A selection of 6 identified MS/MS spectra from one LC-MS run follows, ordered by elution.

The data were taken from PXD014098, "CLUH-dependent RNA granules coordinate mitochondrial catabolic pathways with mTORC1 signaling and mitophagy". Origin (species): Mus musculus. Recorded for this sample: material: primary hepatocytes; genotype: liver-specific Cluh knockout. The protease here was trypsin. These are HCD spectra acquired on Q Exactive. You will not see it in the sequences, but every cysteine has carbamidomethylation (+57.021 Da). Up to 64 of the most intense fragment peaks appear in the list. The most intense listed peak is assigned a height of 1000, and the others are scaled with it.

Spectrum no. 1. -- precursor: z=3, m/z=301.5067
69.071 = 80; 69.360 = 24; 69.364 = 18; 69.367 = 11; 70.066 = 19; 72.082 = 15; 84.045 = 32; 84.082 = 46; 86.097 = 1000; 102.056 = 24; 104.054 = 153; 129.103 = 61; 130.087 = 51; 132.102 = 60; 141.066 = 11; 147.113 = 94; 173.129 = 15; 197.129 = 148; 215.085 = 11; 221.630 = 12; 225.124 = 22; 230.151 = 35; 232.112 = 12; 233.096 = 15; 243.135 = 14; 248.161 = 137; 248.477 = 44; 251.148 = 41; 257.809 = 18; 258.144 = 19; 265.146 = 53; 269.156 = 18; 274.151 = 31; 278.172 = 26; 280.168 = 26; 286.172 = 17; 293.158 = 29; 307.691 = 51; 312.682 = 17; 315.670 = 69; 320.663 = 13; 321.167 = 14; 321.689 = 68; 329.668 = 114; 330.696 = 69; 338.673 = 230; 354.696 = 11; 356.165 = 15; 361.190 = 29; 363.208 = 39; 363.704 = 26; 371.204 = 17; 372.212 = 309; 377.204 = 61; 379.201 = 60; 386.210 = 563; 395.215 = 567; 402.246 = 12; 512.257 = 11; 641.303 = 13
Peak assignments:
- y1, 132.102
- y5²⁺, 330.696
- y6²⁺, 395.215
- b2, 243.135
- b4²⁺, 278.172
- b5²⁺, 321.689
- b6²⁺, 386.210
- b2-H2O, 225.124
- b5-H2O²⁺, 312.682
- b6-H2O²⁺, 377.204
- immonium E-H2O, 84.045
- immonium L/I, 86.097
- immonium E, 102.056
Putative IDs:
#1 IERRSEL - 98%
Precursor mass error: +0.2 ppm | Observed mass: 901.498 Da

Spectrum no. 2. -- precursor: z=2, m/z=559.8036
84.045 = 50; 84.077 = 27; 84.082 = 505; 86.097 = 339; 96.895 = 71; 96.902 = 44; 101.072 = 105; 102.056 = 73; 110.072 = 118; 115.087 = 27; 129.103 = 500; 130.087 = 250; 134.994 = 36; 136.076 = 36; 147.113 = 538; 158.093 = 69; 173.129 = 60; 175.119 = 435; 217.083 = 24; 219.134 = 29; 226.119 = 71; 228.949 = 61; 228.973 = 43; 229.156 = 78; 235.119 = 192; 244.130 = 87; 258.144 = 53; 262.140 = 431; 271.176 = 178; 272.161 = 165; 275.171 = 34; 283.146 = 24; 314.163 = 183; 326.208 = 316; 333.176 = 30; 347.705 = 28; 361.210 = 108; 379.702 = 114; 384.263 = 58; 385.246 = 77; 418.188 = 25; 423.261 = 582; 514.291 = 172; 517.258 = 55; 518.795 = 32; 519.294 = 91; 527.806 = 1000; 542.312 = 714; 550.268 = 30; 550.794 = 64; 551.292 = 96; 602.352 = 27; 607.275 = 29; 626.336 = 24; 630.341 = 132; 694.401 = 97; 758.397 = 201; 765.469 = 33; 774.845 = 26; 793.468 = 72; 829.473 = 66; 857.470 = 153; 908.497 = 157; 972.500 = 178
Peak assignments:
- y1, 147.113
- y2, 262.140
- y3, 361.210
- y5, 602.352
- b3, 418.188
- b4, 517.258
- b5, 630.341
- b6, 758.397
- b6²⁺, 379.702
- b7, 857.470
- b8, 972.500
- y1-H2O, 129.103
- y1-NH3, 130.087
- y2-H2O, 244.130
- b6-CH4SO, 694.401
- b7-CH4SO, 793.468
- b8-CH4SO, 908.497
- a7, 829.473
- precursor-CH4SO²⁺, 527.806
- precursor-H2O²⁺, 550.794
- precursor-NH3²⁺, 551.292
- immonium Q-NH3, 84.045
- immonium K-NH3, 84.082
- immonium L/I, 86.097
- immonium Q, 101.072
Putative IDs:
#1 M(ox)NRVLQVDK - 99%
Precursor mass error: +1.1 ppm | Observed mass: 1117.593 Da

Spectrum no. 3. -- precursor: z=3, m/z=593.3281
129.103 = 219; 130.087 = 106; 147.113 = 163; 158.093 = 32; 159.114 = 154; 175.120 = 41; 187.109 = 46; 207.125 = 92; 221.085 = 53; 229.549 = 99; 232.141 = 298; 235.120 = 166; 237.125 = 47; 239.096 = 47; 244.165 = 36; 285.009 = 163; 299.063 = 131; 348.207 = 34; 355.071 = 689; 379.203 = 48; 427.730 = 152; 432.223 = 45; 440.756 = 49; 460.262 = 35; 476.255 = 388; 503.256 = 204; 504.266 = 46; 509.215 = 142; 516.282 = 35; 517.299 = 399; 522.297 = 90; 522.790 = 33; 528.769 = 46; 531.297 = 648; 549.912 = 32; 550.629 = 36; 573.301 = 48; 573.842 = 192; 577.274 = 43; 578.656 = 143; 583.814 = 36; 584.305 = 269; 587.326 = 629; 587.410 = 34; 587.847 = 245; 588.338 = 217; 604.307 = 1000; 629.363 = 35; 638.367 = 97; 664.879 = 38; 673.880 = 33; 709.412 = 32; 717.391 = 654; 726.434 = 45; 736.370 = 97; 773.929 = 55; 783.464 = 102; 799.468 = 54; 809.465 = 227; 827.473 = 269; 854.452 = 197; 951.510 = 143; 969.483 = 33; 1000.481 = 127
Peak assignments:
- y1, 175.120
- y2, 232.141
- y4, 432.223
- y5, 503.256
- y6, 604.307
- y7, 717.391
- y8, 854.452
- y8²⁺, 427.730
- y9, 951.510
- y9²⁺, 476.255
- y16³⁺, 550.629
- b7, 726.434
- b8, 827.473
- b10²⁺, 531.297
- b11²⁺, 587.847
- b12²⁺, 638.367
- b13²⁺, 673.880
- b14²⁺, 709.412
- b15²⁺, 773.929
- y1-NH3, 158.093
- b8-H2O, 809.465
- b10-H2O²⁺, 522.297
- b10-NH3²⁺, 522.790
- b12-H2O²⁺, 629.363
- b13-H2O²⁺, 664.879
- precursor-H2O³⁺, 587.326
- int PH-CO, 207.125
- int PH, 235.120
- int PHI, 348.207
Putative IDs:
#1 KREIAGATPHITAAEGR - 99%
Precursor mass error: +1.7 ppm | Observed mass: 1776.962 Da

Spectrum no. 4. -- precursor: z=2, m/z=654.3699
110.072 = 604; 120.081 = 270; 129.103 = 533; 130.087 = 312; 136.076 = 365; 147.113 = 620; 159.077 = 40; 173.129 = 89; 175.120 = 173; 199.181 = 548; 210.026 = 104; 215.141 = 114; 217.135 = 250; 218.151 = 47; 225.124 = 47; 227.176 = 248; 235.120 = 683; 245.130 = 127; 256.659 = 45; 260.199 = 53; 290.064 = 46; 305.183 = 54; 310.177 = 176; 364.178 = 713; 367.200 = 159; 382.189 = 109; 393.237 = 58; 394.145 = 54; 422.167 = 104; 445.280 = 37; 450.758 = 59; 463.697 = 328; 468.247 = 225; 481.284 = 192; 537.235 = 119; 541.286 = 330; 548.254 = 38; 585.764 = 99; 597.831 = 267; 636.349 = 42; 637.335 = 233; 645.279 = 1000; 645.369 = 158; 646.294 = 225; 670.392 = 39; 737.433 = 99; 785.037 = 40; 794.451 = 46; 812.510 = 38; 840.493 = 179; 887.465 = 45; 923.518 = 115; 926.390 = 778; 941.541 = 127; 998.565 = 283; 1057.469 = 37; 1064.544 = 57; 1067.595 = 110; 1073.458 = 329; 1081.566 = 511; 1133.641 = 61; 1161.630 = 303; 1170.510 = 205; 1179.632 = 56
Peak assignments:
- y1, 147.113
- y2, 310.177
- y3, 367.200
- y4, 468.247
- y7, 794.451
- y10, 1081.566
- y10²⁺, 541.286
- y11²⁺, 597.831
- b2, 227.176
- b6, 670.392
- b8, 840.493
- b9, 941.541
- b10, 998.565
- b11, 1161.630
- y1-H2O, 129.103
- y1-NH3, 130.087
- y10-NH3, 1064.544
- a2, 199.181
- a11, 1133.641
- precursor-H2O²⁺, 645.369
- immonium Y, 136.076
Putative IDs:
#1 LLSAERAVTGYK - 99%
Precursor mass error: +0.6 ppm | Observed mass: 1306.725 Da

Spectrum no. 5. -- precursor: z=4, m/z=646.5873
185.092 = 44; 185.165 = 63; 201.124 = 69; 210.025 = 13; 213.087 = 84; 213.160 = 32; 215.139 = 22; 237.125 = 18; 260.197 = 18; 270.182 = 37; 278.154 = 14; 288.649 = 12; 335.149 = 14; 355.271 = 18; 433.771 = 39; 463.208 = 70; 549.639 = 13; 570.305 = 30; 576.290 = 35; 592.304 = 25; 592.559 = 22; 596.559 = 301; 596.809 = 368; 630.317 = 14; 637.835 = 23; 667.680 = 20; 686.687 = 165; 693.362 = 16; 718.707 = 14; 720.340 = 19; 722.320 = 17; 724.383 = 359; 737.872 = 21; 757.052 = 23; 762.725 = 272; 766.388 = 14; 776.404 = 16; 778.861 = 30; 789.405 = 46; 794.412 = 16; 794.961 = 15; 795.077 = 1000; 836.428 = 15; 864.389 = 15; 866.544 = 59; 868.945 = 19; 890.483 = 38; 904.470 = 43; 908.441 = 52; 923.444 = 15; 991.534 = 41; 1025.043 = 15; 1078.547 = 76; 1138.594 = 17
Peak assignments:
- y2, 335.149
- y3, 463.208
- y4, 576.290
- y4²⁺, 288.649
- y7, 864.389
- y12²⁺, 737.872
- y16³⁺, 667.680
- y17³⁺, 686.687
- y18³⁺, 724.383
- y19³⁺, 762.725
- y20³⁺, 795.077
- y20⁴⁺, 596.559
- b2, 201.124
- a3, 270.182
- int PD-CO, 185.092
- int PD, 213.087
- y20⁴⁺ 13C, 596.809
Putative IDs:
#1 SLPDLGLRQENIRINGCAIQCR - 90%
Precursor mass error: +1.2 ppm | Observed mass: 2582.320 Da

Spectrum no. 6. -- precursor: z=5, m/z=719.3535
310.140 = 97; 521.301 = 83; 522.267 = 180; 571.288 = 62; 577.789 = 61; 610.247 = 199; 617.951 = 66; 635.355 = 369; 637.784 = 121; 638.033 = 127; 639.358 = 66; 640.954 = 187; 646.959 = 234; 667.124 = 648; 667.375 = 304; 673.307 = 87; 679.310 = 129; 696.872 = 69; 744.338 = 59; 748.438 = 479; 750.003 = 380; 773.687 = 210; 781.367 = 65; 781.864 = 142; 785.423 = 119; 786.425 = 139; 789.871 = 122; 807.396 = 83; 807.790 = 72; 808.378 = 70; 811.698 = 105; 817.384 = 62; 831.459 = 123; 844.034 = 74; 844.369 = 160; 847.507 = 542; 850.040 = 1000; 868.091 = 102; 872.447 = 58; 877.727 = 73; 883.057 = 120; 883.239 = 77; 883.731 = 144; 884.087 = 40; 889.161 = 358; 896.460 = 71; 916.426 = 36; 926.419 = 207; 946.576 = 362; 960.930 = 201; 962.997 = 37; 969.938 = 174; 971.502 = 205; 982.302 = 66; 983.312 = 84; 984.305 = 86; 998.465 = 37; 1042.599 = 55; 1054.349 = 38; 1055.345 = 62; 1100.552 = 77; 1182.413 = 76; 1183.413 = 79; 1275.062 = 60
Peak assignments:
- y4, 522.267
- y5, 635.355
- y6, 748.438
- y7, 847.507
- y8, 946.576
- b13²⁺, 789.871
- b16²⁺, 926.419
- b16³⁺, 617.951
- b17²⁺, 969.938
- b17³⁺, 646.959
- b18³⁺, 679.310
- b20³⁺, 750.003
- b21³⁺, 773.687
- b22³⁺, 811.698
- b23³⁺, 850.040
- b24³⁺, 883.057
- b17-H2O²⁺, 960.930
- int PPD, 310.140
- int PPDAND, 610.247
Putative IDs:
#1 GRSDDIYRIYSHDGTDSPPDANDVVVILNNFK - 90%
Precursor mass error: +2.3 ppm | Observed mass: 3591.731 Da